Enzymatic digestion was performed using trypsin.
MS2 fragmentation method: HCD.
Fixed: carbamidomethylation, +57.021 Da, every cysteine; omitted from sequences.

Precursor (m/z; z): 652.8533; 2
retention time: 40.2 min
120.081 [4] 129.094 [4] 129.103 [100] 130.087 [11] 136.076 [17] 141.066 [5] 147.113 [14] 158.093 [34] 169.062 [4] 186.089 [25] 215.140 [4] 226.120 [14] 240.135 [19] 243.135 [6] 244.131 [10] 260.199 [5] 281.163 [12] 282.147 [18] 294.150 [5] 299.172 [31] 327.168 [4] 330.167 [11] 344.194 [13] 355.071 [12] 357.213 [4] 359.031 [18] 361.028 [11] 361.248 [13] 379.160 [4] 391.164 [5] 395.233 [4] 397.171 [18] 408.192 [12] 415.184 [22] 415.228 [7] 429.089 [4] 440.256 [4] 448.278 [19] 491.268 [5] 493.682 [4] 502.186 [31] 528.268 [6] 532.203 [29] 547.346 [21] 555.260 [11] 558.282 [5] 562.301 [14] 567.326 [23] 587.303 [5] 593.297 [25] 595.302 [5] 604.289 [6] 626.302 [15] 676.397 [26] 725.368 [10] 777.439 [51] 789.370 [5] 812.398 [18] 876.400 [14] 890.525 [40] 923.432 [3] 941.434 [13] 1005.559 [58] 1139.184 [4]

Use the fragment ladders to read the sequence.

With a charge of 2+, the precursor at m/z 652.8533 amounts to 1303.692 Da as a neutral molecule.

y ions, from the C-terminus, starting at water plus a proton (19.018):
y1 147.113: +128.095 = K
y2 260.199: +113.086 = L/I
y3 361.248: +101.049 = T
y4 448.278: +87.030 = S
y5 547.346: +99.068 = V
y6 676.397: +129.051 = E
y7 777.439: +101.042 = T
y8 890.525: +113.086 = L/I
y9 1005.559: +115.034 = D
Remainder from the last y ion to MH+: 299.14 = a gap, left open

From the N-terminus, the b series, with one proton (1.007) as its origin:
b? 415.184: +414.177 = a gap, left open
b? 528.268: +113.084 = L/I

So far the sequence reads [299.14]DLTEVSTLK, with masses in place of the unread parts. L is written for L/I.

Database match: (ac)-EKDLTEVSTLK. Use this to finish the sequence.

Gap 299.14 -> (ac)-EK (299.148)
Whole peptide: calculated 1303.687 Da, measured 1303.692.

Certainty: very strong, 99%
Peaks accounted for: y1 = 147.113, y2 = 260.199, y3 = 361.248, y4 = 448.278, y5 = 547.346, y6 = 676.397, y7 = 777.439, y8 = 890.525, y9 = 1005.559, y10++ = 567.326, b3 = 415.184, b4 = 528.268, y1-H2O = 129.103, y1-NH3 = 130.087, b2-H2O = 282.147, b3-H2O = 397.171, int DLT = 330.167, int KDL = 357.213